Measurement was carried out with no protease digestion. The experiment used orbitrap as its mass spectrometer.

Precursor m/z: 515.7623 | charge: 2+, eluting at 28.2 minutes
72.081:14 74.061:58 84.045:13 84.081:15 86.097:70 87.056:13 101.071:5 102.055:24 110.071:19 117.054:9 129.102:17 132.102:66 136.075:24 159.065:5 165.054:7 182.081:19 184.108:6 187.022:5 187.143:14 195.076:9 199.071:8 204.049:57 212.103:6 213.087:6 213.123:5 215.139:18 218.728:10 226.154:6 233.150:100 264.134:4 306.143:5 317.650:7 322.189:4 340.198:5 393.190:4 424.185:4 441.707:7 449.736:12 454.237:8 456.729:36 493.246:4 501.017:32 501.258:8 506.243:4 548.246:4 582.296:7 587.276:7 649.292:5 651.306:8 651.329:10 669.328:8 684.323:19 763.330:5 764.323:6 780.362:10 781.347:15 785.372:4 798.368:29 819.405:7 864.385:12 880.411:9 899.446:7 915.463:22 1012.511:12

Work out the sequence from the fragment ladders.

Taking the precursor at m/z 515.7623 with its charge of 2+, we get a neutral mass of 1029.510 Da.

y series, read from the C-terminus, beginning at water plus a proton (19.018):
y1 132.102: +113.084 = L/I
y2 233.150: +101.048 = T
y? 819.405: +586.255 = a stretch that the mass alone does not identify
From the last y ion to the intact peptide (MH+): 211.11 = a gap that fits N + P (order open)

b series read N-terminus first; origin at a proton (1.007):
b2 212.103: +211.096 = a gap that fits N + P (order open)
b3 340.198: +128.095 = K
b4 454.237: +114.039 = N
b5 582.296: +128.059 = Q
b6 669.328: +87.032 = S
b7 798.368: +129.040 = E
How far from the last b ion to MH+ minus water? 214.14 = a gap that fits L/I + T (order open)

That gives [211.096 Da]KNQSETL; these steps do not settle the rest. Leu and Ile weigh the same, so both are written L.

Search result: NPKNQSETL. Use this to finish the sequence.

211.096 = NP (calculated 211.096)
The peptide's calculated mass is 1029.509 Da.

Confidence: 99%
Annotated peaks: y1+ at 132.102, y2+ at 233.150, y7+ at 819.405, b2+ at 212.103, b3+ at 340.198, b4+ at 454.237, b5+ at 582.296, b6+ at 669.328, b7+ at 798.368, y2-H2O+ at 215.139, y8-NH3+ at 899.446, y8-H2O++ at 449.736, b2-NH3+ at 195.076, b3-H2O+ at 322.189, b6-H2O+ at 651.329, b7-H2O+ at 780.362, b7-NH3+ at 781.347, b8-NH3++ at 441.707, a1+ at 87.056, a2+ at 184.108, internal PK at 226.154, internal PKNQSE at 684.323, T immonium at 74.061, E-H2O immonium at 84.045, K-NH3 immonium at 84.081, L/I immonium at 86.097, Q immonium at 101.071, E immonium at 102.055